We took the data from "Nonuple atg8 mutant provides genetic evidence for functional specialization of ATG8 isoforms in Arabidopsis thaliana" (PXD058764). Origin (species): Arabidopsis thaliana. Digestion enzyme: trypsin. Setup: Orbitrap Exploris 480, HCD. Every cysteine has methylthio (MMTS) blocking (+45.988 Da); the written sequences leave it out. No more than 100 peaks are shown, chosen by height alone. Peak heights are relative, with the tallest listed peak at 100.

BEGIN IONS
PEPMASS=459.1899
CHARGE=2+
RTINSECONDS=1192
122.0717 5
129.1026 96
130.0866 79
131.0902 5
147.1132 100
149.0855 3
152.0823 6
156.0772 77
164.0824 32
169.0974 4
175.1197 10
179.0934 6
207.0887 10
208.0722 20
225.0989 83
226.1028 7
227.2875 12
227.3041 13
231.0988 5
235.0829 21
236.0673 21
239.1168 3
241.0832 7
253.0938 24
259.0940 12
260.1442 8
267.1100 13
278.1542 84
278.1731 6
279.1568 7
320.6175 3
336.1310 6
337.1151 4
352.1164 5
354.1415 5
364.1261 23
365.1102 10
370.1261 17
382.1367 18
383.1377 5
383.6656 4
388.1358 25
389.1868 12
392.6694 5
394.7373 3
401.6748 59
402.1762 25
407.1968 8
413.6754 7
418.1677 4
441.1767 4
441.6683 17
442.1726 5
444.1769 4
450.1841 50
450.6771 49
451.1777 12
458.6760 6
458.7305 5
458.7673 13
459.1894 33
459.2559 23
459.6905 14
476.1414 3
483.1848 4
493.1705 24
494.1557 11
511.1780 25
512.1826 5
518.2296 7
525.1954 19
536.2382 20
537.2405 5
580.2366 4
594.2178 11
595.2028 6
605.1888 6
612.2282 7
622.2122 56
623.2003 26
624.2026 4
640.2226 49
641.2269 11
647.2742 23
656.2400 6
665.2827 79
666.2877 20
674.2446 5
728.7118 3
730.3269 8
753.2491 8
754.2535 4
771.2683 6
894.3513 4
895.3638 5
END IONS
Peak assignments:
  129.1026 y1-H2O
  130.0866 y1-NH3
  131.0902 y1-NH3 isotope
  147.1132 y1
  225.0989 a2
  226.1028 a2 isotope
  231.0988 int(EE-CO)
  235.0829 b2-H2O
  236.0673 b2-NH3
  239.1168 int(HE-CO)
  241.0832 int(EE-H2O)
  253.0938 b2
  259.0940 int(EE)
  260.1442 y2-H2O
  267.1100 int(HE)
  278.1542 y2
  279.1568 y2 isotope
  320.6175 b5++
  354.1415 a3
  364.1261 b3-H2O
  365.1102 b3-NH3
  370.1261 int(EEE-H2O)
  382.1367 b3
  383.1377 b3 isotope
  388.1358 int(EEE)
  389.1868 y3-H2O
  392.6694 y6-H2O++
  401.6748 y6++
  402.1762 y6++ isotope
  407.1968 y3
  450.1841 p-H2O++
  450.6771 p-NH3++
  451.1777 p-NH3++ isotope
  459.1894 p++
  459.6905 p++ isotope
  483.1848 a4
  493.1705 b4-H2O
  494.1557 b4-NH3
  511.1780 b4
  512.1826 b4 isotope
  518.2296 y4-H2O
  525.1954 int(HEEE)
  536.2382 y4
  537.2405 y4 isotope
  612.2282 a5
  622.2122 b5-H2O
  623.2003 b5-NH3
  624.2026 b5-NH3 isotope
  640.2226 b5
  641.2269 b5 isotope
  647.2742 y5-H2O
  665.2827 y5
  666.2877 y5 isotope
  753.2491 b6-H2O
  754.2535 b6-H2O isotope
  771.2683 b6
Putative peptide: N(deam)HEEEMK (90%)
Mods: deamidation on N1
Calculated mass: 916.3596 Da
Bonds covered: 6 of 6
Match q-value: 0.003
Protein match: Keratin, type I cytoskeletal 10 (KRT10, P13645)
Species: Homo sapiens
Residues whose order the peaks leave open: none